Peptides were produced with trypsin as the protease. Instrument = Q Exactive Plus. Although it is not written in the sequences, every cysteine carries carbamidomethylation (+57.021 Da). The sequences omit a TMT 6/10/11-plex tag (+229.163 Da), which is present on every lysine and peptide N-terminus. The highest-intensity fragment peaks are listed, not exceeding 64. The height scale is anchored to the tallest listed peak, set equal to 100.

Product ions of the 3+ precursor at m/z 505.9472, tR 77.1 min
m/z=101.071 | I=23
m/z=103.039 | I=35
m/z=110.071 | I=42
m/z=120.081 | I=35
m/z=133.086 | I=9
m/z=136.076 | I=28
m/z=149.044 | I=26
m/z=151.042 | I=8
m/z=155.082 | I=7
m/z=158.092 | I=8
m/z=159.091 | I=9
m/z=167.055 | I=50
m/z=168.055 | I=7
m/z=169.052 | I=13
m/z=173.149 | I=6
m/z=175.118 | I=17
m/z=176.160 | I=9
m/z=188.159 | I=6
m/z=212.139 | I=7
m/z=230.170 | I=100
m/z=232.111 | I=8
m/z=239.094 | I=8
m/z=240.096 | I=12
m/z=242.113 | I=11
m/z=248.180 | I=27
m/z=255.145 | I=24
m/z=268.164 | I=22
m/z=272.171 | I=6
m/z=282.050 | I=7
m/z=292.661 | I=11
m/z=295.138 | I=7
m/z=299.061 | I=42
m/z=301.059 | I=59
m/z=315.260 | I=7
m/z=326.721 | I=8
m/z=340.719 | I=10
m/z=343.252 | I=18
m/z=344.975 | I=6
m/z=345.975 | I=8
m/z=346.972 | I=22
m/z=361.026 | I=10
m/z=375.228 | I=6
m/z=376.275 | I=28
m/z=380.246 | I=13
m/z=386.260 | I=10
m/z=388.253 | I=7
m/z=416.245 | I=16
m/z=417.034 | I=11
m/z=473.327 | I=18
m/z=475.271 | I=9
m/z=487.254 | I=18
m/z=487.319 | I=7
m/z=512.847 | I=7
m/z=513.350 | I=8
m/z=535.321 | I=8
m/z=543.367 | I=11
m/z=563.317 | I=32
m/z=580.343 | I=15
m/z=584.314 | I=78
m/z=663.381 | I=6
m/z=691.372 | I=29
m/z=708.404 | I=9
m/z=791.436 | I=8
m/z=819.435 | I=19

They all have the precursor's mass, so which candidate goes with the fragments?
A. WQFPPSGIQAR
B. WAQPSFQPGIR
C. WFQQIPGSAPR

C. Count the b and y ions that match: 3 for A, 2 for B and 8 for C.

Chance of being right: 0.99
Annotated peaks:
175.118	y1
272.171	y2
584.314	y6
292.661	y6^2
416.245	b1
563.317	b2
691.372	b3
819.435	b4
158.092	y1-NH3
255.145	y2-NH3
388.253	a1
535.321	a2
663.381	a3
791.436	a4
242.113	internal-PGS
268.164	internal-IPG
101.071	imm. Q
120.081	imm. F
159.091	imm. W
230.170	whole tag